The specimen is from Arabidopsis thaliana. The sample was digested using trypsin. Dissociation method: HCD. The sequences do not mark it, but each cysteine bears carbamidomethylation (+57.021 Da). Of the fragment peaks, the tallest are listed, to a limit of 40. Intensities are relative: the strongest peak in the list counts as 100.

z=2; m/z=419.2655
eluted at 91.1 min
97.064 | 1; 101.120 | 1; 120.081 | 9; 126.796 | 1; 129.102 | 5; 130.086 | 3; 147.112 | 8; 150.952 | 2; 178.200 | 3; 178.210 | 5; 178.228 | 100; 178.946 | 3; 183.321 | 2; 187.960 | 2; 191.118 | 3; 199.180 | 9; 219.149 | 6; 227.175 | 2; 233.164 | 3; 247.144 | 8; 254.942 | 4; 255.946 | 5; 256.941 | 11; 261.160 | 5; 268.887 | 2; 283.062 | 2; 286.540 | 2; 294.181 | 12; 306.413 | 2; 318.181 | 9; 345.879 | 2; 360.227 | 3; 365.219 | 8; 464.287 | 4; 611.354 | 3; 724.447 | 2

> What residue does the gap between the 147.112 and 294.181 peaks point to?
The separation is 147.069, consistent with phenylalanine (F) at residue mass 147.068.

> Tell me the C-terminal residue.
Lysine, written K.

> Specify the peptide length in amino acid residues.
It contains 7 residues.

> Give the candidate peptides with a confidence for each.
ILFVAFK (confident, 99%)

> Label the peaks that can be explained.
120.081 -> imm F; 129.102 -> y1-H2O+; 130.086 -> y1-NH3+; 147.112 -> y1+; 199.180 -> a2+; 227.175 -> b2+; 294.181 -> y2+; 318.181 -> internal FVA; 360.227 -> internal LFV; 365.219 -> y3+; 464.287 -> y4+; 611.354 -> y5+